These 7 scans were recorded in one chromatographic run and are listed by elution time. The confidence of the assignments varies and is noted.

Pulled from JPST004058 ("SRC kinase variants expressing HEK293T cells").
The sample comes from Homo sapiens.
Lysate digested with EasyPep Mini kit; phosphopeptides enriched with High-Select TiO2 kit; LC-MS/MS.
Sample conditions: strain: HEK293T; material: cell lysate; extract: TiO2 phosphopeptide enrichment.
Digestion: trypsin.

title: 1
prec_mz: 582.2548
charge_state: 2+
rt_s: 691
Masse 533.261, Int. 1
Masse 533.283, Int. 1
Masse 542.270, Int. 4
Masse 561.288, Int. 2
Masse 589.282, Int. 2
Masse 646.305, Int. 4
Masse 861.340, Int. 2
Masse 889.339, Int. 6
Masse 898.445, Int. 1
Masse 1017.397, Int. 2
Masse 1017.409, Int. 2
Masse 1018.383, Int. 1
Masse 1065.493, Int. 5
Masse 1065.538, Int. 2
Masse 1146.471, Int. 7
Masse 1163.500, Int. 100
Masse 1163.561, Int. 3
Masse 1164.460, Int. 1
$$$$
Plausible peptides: {"RGGGGGFGY[Phospho]QK": "good, 90%"}
Error: +2.6 ppm
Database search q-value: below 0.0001
Observed mass: 1162.495 Da
Interpreted peaks:
mz,ion
533.26,precursor-H3PO4(2+)
561.29,a7
589.28,b7
646.31,b8
861.34,a9
889.34,b9
1017.40,b10
1163.50,precursor

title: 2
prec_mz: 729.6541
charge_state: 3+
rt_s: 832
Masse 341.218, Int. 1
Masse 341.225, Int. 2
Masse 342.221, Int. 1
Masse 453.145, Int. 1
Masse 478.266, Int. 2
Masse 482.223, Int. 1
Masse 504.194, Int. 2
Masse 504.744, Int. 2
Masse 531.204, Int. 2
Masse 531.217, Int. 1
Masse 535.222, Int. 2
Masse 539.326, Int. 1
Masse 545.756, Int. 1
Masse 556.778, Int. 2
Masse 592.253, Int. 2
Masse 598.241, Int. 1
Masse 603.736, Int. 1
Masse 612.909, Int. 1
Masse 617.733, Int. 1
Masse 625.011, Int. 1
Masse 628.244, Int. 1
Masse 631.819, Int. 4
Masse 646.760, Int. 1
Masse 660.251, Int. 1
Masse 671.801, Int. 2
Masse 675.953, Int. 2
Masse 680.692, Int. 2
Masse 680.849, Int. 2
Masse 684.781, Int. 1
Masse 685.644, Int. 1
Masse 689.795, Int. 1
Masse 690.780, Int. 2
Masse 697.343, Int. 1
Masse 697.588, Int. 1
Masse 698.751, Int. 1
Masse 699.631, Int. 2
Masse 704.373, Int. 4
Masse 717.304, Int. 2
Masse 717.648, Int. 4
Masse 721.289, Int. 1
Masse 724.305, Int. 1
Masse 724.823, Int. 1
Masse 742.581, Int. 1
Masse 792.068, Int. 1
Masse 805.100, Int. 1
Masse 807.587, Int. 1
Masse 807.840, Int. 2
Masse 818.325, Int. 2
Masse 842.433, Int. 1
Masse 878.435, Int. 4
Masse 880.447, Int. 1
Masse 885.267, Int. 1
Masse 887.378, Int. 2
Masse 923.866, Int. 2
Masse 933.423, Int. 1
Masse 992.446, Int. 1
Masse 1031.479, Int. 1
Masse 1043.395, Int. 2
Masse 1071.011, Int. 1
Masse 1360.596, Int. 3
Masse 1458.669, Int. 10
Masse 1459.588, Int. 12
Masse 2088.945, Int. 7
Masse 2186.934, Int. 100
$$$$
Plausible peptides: {"GRGPS[Phospho]PEGSSSTESSPEHPPK": "speculative, 25%", "GRGPSPEGSSST[Phospho]ESSPEHPPK": "speculative, 10%", "GRGPSPEGSSS[Phospho]TESSPEHPPK": "speculative, 5%", "GRGPSPEGS[Phospho]SSTESSPEHPPK": "speculative, 5%", "other": "tentative, 55%"}
The site of the modification is ambiguous.
Observed mass: 2185.940 Da
Interpreted peaks for the leading candidate:
mz,ion
341.22,y3
531.20,b11-H2O(2+)
545.76,y10-H2O(2+)
704.37,y6
818.33,b8
878.44,y8
923.87,b18(2+)
2186.93,precursor

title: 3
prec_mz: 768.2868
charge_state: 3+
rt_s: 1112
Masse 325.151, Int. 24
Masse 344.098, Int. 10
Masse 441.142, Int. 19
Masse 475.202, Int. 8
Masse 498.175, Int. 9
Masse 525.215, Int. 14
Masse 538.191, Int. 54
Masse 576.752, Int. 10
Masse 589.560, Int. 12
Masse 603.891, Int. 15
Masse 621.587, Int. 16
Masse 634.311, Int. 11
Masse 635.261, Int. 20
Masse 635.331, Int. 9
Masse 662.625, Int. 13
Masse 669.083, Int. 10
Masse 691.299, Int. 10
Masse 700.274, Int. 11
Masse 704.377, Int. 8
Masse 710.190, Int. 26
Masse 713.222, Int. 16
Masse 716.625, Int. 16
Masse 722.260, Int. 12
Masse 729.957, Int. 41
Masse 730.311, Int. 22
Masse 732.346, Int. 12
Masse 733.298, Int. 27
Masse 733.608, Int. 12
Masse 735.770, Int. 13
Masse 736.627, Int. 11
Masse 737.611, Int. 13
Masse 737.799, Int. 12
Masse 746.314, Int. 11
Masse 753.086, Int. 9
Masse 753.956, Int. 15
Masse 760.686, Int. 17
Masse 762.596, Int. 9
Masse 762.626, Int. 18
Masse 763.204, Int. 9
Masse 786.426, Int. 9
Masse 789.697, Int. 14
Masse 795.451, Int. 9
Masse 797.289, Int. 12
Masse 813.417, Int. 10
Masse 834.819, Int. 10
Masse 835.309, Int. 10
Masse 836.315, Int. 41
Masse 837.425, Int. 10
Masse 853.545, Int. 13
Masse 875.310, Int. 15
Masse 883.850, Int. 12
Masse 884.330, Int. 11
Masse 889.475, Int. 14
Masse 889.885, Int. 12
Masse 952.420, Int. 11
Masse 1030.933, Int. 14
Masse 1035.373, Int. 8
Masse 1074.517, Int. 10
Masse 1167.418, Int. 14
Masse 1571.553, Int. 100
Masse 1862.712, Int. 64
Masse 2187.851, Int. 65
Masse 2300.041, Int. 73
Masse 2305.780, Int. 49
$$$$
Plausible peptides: {"DHMNASAQGHS[Phospho]PEEPPPPSS[Phospho]A": "tentative, 45%", "DHMNASAQGHS[Phospho]PEEPPPPS[Phospho]SA": "tentative, 40%", "other": "speculative, 15%"}
The site of the modification is ambiguous.
Observed mass: 2301.839 Da
Interpreted peaks for the leading candidate:
mz,ion
441.14,y4
498.18,b4
525.22,b10(2+)
538.19,y5
634.31,y7-H3PO4
762.63,precursor-NH3(3+)
834.82,b15(2+)
1571.55,b14
1862.71,b17
2187.85,y20

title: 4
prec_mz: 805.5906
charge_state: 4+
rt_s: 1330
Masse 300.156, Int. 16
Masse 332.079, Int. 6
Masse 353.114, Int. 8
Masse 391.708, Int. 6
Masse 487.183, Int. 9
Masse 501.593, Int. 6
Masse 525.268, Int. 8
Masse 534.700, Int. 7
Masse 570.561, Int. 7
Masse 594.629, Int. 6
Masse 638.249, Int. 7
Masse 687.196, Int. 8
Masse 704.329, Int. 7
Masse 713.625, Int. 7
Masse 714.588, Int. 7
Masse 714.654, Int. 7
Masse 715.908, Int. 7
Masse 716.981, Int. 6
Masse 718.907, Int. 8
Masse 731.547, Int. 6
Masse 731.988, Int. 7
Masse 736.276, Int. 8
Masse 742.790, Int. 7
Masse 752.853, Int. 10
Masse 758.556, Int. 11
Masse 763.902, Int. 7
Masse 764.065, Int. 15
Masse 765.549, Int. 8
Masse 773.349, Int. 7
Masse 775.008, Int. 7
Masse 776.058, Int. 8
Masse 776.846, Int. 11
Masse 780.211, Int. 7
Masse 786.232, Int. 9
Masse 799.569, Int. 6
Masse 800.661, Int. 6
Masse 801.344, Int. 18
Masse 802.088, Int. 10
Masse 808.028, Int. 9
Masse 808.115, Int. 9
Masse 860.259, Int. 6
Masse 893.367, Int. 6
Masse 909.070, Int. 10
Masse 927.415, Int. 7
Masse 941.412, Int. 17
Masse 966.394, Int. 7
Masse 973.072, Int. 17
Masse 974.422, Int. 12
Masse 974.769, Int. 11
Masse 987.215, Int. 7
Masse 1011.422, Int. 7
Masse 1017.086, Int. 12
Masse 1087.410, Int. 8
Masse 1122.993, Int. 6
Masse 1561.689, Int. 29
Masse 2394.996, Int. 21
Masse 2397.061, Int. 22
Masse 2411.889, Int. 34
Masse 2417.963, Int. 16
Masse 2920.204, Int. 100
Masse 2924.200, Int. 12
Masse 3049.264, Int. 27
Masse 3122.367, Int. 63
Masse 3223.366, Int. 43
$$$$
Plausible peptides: no reliable match
Observed mass: 3218.333 Da

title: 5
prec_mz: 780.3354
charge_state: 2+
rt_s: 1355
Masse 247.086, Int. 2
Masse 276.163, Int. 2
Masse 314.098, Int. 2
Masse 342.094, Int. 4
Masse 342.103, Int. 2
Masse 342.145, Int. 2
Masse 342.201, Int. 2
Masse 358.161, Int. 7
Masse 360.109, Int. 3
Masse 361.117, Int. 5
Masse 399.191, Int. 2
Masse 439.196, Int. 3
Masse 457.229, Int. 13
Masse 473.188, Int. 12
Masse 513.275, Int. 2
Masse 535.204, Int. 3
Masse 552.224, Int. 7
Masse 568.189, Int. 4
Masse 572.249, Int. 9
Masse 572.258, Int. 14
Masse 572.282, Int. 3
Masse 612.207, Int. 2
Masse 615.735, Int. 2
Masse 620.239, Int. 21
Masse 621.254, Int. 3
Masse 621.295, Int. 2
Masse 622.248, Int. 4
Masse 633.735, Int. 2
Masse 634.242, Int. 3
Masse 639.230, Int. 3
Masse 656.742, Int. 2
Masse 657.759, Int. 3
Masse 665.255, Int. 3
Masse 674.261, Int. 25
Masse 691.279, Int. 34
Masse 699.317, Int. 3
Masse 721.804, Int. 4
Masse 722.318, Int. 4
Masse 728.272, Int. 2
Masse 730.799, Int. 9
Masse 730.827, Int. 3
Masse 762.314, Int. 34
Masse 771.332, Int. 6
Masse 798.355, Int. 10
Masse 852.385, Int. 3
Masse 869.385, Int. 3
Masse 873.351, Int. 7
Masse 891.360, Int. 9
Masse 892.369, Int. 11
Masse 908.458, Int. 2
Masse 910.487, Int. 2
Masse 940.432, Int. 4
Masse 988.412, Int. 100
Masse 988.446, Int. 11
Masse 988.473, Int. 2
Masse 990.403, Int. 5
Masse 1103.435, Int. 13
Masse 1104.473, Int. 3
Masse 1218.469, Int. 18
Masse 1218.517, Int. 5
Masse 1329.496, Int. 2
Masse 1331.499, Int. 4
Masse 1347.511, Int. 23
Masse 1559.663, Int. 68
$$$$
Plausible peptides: {"VLEDDPEAAY[Phospho]TTR": "firm, 99%"}
Error: +0.6 ppm
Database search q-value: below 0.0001
Observed mass: 1558.656 Da
Interpreted peaks:
mz,ion
276.16,y2
342.20,b3
358.16,LED internal
457.23,b4
473.19,LEDD internal
552.22,y9(2+)
572.26,b5
612.21,PEAAY[Phospho] internal
620.24,y4
665.26,y11-H2O(2+)
674.26,y11(2+)
691.28,y5
721.80,y12-H2O(2+)
730.80,y12(2+)
762.31,y6
771.33,precursor-H2O(2+)
798.36,b7
869.39,b8
873.35,y7-H2O
891.36,y7
940.43,b9
988.41,y8
1103.44,y9
1218.47,y10
1329.50,y11-H2O
1347.51,y11
1559.66,precursor

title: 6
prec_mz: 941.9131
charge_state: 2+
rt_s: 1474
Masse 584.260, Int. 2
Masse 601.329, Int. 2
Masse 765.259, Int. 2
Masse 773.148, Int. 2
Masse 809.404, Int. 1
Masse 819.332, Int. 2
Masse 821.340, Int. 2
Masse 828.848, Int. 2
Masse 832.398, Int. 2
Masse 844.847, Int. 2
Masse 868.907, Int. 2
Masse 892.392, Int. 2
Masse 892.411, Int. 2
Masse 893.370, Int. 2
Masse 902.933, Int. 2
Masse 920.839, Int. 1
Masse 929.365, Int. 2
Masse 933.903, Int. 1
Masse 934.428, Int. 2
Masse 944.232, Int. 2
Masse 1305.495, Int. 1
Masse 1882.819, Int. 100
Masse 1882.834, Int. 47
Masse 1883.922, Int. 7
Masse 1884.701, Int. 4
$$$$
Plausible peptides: {"LNKPY[Phospho]IY[Phospho]GPTSQGER": "tentative, 40%", "LNKPY[Phospho]IYGPTS[Phospho]QGER": "speculative, 10%", "LNKPY[Phospho]IYGPT[Phospho]SQGER": "speculative, 5%", "other": "tentative, 45%"}
The site of the modification is ambiguous.
Observed mass: 1881.812 Da
Interpreted peaks for the leading candidate:
mz,ion
809.40,b6
819.33,y13-H2O(2+)
1882.82,precursor

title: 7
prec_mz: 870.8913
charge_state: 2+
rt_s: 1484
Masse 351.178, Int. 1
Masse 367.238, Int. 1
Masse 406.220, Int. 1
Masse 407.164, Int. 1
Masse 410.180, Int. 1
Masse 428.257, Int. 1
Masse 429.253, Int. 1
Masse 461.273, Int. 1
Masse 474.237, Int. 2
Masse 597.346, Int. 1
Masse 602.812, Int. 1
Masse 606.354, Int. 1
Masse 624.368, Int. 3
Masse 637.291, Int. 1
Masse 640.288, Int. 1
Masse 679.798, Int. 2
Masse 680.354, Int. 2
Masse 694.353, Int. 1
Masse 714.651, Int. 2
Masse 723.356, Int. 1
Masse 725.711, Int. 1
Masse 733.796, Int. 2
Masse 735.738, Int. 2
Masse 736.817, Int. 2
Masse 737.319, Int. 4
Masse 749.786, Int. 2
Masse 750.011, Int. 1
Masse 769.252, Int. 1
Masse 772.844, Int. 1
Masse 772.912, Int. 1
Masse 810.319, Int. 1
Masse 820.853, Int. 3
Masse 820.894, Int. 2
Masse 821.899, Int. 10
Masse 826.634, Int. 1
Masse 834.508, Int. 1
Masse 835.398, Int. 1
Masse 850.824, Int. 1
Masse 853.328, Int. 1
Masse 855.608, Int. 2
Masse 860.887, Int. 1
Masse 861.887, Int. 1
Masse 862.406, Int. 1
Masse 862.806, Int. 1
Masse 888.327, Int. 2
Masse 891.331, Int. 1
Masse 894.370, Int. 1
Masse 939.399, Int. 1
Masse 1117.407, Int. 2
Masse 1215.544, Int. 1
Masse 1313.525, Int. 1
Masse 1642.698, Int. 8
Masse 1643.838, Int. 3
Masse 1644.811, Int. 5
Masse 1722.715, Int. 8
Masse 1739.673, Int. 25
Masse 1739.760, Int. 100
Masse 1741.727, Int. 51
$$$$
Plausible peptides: {"S[Phospho]QSRSNS[Phospho]PLPVPPSK": "tentative, 60%", "S[Phospho]QSRS[Phospho]NSPLPVPPSK": "speculative, 10%", "S[Phospho]QS[Phospho]RSNSPLPVPPSK": "speculative, 10%", "other": "speculative, 20%"}
The site of the modification is ambiguous.
Observed mass: 1739.768 Da
Interpreted peaks for the leading candidate:
mz,ion
428.26,y4
606.35,y6-H2O
624.37,y6
723.36,y13(2+)
821.90,precursor-H3PO4(2+)
834.51,y8
861.89,precursor-H2O(2+)
1117.41,b9
1215.54,b11-H3PO4
1313.53,b11